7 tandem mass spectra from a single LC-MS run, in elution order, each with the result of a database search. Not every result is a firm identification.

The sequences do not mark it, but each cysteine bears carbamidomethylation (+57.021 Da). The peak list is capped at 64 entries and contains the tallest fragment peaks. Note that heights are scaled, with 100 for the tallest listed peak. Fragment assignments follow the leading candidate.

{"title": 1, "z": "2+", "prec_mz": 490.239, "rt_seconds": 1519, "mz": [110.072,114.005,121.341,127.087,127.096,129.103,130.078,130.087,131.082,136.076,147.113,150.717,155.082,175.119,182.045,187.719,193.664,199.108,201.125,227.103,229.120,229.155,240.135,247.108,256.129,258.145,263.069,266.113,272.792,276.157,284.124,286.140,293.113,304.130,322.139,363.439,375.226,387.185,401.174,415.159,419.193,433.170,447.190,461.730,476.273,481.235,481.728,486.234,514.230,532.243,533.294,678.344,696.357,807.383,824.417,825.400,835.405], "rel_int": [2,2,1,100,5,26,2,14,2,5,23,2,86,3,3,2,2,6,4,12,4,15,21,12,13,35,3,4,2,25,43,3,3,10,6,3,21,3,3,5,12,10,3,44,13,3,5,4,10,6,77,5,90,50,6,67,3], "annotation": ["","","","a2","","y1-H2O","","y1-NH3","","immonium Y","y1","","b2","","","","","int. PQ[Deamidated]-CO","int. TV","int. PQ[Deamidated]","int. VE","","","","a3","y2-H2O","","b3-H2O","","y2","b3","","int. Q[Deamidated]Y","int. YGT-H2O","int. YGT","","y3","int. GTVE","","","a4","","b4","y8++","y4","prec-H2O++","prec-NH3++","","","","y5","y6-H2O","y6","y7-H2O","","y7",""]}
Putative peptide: GPQ[Deamidated]YGTVEK
Conf.: 99%

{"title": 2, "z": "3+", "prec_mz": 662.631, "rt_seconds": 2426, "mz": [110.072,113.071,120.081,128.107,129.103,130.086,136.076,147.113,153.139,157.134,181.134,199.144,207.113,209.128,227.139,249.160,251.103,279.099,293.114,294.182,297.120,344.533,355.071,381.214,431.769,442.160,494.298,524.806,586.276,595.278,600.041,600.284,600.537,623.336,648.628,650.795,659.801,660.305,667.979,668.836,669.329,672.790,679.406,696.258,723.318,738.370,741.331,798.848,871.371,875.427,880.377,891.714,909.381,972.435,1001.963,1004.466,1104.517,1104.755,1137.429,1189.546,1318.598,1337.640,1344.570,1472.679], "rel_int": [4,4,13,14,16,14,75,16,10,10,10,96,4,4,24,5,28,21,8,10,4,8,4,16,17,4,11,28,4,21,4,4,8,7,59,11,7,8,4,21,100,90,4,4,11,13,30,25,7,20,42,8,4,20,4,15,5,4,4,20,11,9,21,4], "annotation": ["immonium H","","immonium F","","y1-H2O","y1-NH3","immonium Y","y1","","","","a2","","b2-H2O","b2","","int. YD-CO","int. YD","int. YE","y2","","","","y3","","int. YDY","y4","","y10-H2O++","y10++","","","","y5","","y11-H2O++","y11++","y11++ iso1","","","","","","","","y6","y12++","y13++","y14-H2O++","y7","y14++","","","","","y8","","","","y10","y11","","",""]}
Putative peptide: [Acetyl]-ALYDYEGQEHDELSFK
Conf.: 99%

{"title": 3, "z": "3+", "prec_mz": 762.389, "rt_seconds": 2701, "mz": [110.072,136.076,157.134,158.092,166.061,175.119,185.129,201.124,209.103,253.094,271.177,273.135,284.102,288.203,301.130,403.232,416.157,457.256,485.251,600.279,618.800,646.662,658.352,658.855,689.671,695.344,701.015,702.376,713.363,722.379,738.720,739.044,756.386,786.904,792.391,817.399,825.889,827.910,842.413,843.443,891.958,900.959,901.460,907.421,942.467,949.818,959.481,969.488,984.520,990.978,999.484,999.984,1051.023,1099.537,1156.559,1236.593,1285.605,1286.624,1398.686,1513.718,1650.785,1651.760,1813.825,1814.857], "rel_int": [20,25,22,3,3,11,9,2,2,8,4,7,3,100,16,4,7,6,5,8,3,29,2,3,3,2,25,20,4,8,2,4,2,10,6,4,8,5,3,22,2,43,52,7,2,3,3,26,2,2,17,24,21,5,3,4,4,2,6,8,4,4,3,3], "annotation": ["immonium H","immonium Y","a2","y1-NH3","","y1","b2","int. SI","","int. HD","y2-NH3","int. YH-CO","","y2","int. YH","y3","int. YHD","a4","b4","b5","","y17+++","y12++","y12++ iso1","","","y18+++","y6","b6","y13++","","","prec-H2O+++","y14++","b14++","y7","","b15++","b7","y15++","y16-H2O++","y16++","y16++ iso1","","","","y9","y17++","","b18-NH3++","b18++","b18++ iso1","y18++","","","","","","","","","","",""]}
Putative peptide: AIYHDLEQSIRAADAVEDLR
Conf.: 99%

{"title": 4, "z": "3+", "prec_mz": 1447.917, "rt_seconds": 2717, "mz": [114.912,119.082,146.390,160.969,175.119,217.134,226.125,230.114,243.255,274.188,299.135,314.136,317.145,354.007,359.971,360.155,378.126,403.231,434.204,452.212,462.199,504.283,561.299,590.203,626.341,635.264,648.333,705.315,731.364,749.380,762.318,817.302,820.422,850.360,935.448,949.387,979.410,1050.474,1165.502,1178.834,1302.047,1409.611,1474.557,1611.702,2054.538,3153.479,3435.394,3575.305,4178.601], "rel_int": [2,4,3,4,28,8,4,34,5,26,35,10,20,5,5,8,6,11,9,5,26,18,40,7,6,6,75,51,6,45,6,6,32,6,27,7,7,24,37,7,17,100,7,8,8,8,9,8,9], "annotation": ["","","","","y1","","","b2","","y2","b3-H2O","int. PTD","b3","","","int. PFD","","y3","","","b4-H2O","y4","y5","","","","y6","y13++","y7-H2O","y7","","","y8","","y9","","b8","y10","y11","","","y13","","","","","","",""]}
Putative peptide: TQSYPTDWSDDESNNPFSSTDANGDSNPFDDDATSGTEVR
Conf.: 90%

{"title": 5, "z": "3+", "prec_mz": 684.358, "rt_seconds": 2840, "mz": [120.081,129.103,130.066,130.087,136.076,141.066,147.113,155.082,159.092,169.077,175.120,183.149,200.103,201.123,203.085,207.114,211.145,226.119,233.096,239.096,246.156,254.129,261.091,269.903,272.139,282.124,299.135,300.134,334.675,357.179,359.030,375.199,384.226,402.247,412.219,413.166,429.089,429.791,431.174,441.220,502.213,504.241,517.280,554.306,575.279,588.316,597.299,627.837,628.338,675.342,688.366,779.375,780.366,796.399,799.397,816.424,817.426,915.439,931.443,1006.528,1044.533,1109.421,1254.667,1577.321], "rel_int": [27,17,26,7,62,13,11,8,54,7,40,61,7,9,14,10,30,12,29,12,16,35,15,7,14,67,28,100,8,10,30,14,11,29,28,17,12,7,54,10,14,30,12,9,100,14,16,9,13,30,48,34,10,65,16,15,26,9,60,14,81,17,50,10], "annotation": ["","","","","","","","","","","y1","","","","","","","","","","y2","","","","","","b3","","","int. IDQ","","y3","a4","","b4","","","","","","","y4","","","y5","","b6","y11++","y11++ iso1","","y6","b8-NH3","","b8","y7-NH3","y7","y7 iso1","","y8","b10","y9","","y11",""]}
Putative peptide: PSNIGQAQPIIDQLAEEAR picked at isotope +1
Conf.: 90%

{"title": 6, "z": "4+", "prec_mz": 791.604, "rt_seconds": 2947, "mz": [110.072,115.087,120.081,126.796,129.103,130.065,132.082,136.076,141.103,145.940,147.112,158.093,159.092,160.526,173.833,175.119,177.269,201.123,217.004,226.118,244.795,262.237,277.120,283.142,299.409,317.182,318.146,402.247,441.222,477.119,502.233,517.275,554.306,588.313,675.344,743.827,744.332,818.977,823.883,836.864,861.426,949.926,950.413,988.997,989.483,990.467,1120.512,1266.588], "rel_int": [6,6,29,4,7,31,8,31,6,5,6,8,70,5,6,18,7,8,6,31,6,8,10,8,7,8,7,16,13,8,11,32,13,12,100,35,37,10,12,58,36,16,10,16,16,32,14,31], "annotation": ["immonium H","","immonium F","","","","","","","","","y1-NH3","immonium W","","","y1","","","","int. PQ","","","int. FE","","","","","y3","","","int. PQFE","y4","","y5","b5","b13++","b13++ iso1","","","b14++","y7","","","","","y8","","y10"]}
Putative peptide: WFRANHGPGMAM[Oxidation]NWPQFEEWSADLNR
Conf.: 45%
Lower-ranked matches: WFRANHGPGM[Oxidation]AMNWPQFEEWSADLNR 45%
These differ only in where the modification sits.

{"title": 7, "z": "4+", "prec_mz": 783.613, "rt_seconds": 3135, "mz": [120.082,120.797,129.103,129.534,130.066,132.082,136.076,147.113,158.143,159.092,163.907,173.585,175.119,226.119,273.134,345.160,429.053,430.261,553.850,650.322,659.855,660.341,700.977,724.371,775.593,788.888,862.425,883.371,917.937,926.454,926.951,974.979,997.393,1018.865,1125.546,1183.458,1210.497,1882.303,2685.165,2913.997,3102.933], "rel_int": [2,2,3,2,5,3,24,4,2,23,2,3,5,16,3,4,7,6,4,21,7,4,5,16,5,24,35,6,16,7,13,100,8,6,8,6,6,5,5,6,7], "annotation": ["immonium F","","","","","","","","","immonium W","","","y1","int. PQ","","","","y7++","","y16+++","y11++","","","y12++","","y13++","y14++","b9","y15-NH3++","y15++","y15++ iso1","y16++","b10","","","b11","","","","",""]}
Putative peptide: ANHGPGM[Oxidation]AMNWPQFEEWSADLNRTLSR
Conf.: 50%
Lower-ranked matches: ANHGPGMAM[Oxidation]NWPQFEEWSADLNRTLSR 40%
These differ only in where the modification sits.

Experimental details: The sample originates from Homo sapiens. Cleavage enzyme: trypsin. Fragmented by HCD.